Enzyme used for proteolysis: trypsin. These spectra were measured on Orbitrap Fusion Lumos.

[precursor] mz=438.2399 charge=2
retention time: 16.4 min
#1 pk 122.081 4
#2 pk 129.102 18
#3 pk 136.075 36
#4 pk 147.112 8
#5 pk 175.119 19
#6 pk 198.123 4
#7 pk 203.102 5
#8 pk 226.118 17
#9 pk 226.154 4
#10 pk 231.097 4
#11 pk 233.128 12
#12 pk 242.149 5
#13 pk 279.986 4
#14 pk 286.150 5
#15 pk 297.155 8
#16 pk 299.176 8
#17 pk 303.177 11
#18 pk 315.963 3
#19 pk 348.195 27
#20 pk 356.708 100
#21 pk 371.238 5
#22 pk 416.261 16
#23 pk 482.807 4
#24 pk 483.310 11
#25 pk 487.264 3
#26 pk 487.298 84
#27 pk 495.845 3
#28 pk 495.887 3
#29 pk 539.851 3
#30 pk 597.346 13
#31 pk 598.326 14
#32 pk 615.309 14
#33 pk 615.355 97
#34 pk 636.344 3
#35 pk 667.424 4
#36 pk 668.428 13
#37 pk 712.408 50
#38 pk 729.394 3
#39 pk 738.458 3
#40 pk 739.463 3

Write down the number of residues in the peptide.
7 residues.

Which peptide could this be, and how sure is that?
#1 YPQAIQR (0.99)

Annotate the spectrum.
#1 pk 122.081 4 [unassigned]
#2 pk 129.102 18 [unassigned]
#3 pk 136.075 36 [imm. Y]
#4 pk 147.112 8 [unassigned]
#5 pk 175.119 19 [y1]
#6 pk 198.123 4 [internal PQ-CO]
#7 pk 203.102 5 [unassigned]
#8 pk 226.118 17 [internal PQ]
#9 pk 226.154 4 [unassigned]
#10 pk 231.097 4 [unassigned]
#11 pk 233.128 12 [a2]
#12 pk 242.149 5 [internal IQ]
#13 pk 279.986 4 [unassigned]
#14 pk 286.150 5 [y2-NH3]
#15 pk 297.155 8 [internal PQA]
#16 pk 299.176 8 [unassigned]
#17 pk 303.177 11 [y2]
#18 pk 315.963 3 [unassigned]
#19 pk 348.195 27 [y6-NH3++]
#20 pk 356.708 100 [y6++]
#21 pk 371.238 5 [unassigned]
#22 pk 416.261 16 [y3]
#23 pk 482.807 4 [unassigned]
#24 pk 483.310 11 [unassigned]
#25 pk 487.264 3 [unassigned]
#26 pk 487.298 84 [y4]
#27 pk 495.845 3 [unassigned]
#28 pk 495.887 3 [unassigned]
#29 pk 539.851 3 [unassigned]
#30 pk 597.346 13 [unassigned]
#31 pk 598.326 14 [y5-NH3]
#32 pk 615.309 14 [unassigned]
#33 pk 615.355 97 [y5]
#34 pk 636.344 3 [unassigned]
#35 pk 667.424 4 [unassigned]
#36 pk 668.428 13 [unassigned]
#37 pk 712.408 50 [y6]
#38 pk 729.394 3 [unassigned]
#39 pk 738.458 3 [unassigned]
#40 pk 739.463 3 [unassigned]

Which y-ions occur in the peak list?
y1, y2, y3, y4, y5 and y6.